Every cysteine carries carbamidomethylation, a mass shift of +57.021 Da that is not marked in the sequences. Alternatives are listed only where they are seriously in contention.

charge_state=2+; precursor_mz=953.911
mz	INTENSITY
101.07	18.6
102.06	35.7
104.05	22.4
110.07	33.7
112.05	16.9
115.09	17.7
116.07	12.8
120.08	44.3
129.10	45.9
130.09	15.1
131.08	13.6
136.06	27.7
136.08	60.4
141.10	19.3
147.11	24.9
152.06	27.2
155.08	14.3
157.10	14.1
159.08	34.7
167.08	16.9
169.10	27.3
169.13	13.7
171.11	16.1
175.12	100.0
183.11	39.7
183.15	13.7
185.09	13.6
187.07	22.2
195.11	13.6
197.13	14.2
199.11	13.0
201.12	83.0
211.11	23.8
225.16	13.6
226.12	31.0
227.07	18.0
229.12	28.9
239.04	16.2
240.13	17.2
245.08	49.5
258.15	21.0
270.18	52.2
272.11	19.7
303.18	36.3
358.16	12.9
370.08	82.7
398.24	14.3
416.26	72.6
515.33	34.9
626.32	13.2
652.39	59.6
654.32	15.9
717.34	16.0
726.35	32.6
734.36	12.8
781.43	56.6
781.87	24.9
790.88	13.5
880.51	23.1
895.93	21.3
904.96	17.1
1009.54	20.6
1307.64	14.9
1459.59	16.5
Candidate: EVEGSGS(ph)GDEVEHVLQR [fairly high]
Mods: phosphorylation on S7
Chemical formula: C74H120N23O34P
Intensity explained: 40%
Bond coverage: 10 of 16
Residues the ladder does not order: E1-V2, G4-D9
Annotation: 175.12 [y1], 303.18 [y2], 416.26 [y3], 515.33 [y4], 652.39 [y5], 781.43 [y6], 880.51 [y7], 1009.54 [y8], 229.12 [b2], 358.16 [b3], 1307.64 [y12-H3PO4], 654.32 [y12-H3PO4++], 726.35 [y14-H3PO4++], 790.88 [y15-H3PO4++], 211.11 [b2-H2O], 102.06 [a1], 201.12 [a2], 101.07 [immonium Q], 110.07 [immonium H]

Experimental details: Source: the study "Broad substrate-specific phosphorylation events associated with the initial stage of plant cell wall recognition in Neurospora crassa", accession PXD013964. The origin of the sample is Neurospora crassa. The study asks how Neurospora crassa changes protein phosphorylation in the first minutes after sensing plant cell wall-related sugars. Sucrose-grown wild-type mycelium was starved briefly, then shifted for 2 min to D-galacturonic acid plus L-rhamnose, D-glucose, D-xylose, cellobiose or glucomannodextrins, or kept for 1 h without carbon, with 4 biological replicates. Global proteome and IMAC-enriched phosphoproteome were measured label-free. The sample: strain: FGSC 2489; genotype: wild type; medium: Vogel's salts, pre-grown on 2% sucrose; treatment: glucomannodextrins; dose: 2 mM; time: 2 minute; extract: IMAC phosphopeptide enrichment. The instrument in this experiment was Q Exactive.